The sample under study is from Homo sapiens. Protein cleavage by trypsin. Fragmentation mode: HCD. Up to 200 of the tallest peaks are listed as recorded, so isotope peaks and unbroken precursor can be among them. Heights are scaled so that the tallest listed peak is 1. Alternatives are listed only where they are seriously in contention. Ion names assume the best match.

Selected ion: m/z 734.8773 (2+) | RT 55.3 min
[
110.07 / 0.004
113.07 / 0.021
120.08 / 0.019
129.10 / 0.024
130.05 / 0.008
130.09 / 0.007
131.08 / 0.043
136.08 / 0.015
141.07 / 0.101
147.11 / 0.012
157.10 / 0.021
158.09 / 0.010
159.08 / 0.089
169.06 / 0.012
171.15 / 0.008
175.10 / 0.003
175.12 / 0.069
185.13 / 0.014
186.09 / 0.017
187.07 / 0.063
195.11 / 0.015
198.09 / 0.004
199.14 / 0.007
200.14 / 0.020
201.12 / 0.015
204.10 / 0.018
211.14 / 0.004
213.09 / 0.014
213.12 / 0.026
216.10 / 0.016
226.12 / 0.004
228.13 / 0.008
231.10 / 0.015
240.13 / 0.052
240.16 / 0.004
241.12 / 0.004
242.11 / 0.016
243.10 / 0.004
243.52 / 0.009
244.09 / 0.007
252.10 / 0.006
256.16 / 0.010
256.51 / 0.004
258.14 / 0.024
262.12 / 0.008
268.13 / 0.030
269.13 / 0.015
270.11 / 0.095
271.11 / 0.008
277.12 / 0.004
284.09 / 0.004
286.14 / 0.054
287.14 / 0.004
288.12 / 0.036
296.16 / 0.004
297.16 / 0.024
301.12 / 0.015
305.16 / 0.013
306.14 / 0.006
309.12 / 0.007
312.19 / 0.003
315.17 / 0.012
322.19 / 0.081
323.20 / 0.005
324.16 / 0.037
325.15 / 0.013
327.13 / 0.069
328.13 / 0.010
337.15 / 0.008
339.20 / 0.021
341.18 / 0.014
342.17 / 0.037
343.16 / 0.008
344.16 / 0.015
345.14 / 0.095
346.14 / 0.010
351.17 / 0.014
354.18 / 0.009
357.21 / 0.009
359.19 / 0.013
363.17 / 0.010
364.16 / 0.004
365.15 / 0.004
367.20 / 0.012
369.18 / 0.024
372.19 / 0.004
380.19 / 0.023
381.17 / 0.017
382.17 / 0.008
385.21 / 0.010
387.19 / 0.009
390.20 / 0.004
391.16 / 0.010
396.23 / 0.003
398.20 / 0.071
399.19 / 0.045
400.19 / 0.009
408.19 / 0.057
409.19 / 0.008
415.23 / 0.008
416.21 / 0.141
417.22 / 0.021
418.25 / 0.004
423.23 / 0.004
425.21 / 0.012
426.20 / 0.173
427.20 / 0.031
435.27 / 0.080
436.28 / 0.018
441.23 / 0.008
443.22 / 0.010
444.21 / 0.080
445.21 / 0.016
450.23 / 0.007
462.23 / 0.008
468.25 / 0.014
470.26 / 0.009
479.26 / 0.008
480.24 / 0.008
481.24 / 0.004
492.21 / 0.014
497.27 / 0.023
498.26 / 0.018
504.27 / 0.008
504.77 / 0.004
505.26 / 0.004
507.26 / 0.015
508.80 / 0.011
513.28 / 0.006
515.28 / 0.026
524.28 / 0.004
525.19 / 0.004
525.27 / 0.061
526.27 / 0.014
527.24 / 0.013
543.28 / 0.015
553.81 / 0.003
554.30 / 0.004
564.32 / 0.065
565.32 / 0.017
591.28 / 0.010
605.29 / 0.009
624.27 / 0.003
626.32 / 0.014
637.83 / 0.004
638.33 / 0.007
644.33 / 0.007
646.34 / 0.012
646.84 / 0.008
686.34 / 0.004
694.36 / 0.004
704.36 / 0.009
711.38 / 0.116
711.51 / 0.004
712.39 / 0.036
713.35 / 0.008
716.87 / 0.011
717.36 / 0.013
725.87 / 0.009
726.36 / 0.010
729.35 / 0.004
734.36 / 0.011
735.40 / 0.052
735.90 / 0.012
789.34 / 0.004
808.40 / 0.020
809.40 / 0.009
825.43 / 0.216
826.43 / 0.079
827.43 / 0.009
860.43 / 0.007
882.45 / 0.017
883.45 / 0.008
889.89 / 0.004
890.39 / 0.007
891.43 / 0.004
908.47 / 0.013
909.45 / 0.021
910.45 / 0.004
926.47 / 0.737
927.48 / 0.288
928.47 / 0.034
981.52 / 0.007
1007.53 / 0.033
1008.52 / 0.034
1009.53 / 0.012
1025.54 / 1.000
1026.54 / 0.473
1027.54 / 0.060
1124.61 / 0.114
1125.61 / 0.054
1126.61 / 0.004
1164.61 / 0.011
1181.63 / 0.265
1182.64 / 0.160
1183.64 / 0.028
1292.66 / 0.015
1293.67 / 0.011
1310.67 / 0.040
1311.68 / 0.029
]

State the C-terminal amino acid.
Residue: arginine (R).

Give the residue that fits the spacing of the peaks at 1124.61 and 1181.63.
Gap of 57.02 observed, consistent with residue mass 57.02 for glycine (G).

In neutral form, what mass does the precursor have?
1467.740 Da, obtained as 2 × (m/z − 1.00728).

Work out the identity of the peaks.
175.12 → y1
322.19 → y2
435.27 → y3
564.32 → y4
711.38 → y5
825.43 → y6
926.47 → y7
1025.54 → y8
513.28 → y8 2+
1124.61 → y9
1181.63 → y10
1310.67 → y11
159.08 → b2
288.12 → b3
345.14 → b4
444.21 → b5
543.28 → b6
644.33 → b7
158.09 → y1-NH3
305.16 → y2-NH3
418.25 → y3-NH3
694.36 → y5-NH3
808.40 → y6-NH3
908.47 → y7-H2O
909.45 → y7-NH3
1007.53 → y8-H2O
1008.52 → y8-NH3
504.27 → y8-H2O 2+
553.81 → y9-H2O 2+
554.30 → y9-NH3 2+
1164.61 → y10-NH3
1292.66 → y11-H2O
141.07 → b2-H2O
270.11 → b3-H2O
327.13 → b4-H2O
426.20 → b5-H2O
525.27 → b6-H2O
626.32 → b7-H2O
131.08 → a2
416.21 → a5
515.28 → a6
725.87 → precursor-H2O 2+
726.36 → precursor-NH3 2+
129.10 → internal GV-CO
157.10 → internal GV
171.15 → internal VV-CO
187.07 → internal Q[Deamidated]G
198.09 → internal TN-H2O
199.14 → internal VV
201.12 → internal VT
213.09 → internal TQ[Deamidated]-H2O
216.10 → internal TN
231.10 → internal TQ[Deamidated]
256.16 → internal GVV
262.12 → internal NF
277.12 → internal FE
286.14 → internal Q[Deamidated]GV
297.16 → internal VTN-H2O
315.17 → internal VTN
357.21 → internal GVVT
363.17 → internal TNF
372.19 → internal FEI-H2O
385.21 → internal Q[Deamidated]GVV
387.19 → internal TQ[Deamidated]GV
390.20 → internal FEI
391.16 → internal NFE
462.23 → internal VTNF
492.21 → internal TNFE
120.08 → F immonium
271.11 → b3-H2O M+1
328.13 → b4-H2O M+1
346.14 → b4 M+1
417.22 → a5 M+1
427.20 → b5-H2O M+1
436.28 → y3 M+1
445.21 → b5 M+1
504.77 → y8-H2O 2+ M+1
526.27 → b6-H2O M+1
565.32 → y4 M+1
712.39 → y5 M+1
809.40 → y6-NH3 M+1
826.43 → y6 M+1
827.43 → y6 M+2
910.45 → y7-NH3 M+1
927.48 → y7 M+1
928.47 → y7 M+2
1009.53 → y8-NH3 M+1
1026.54 → y8 M+1
1027.54 → y8 M+2
1125.61 → y9 M+1
1126.61 → y9 M+2
1182.64 → y10 M+1
1183.64 → y10 M+2
1311.68 → y11 M+1

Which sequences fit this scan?
GTQ[Deamidated]GVVTNFEIFR (confidence 0.99)

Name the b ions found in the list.
b2, b3, b4, b5, b6 and b7.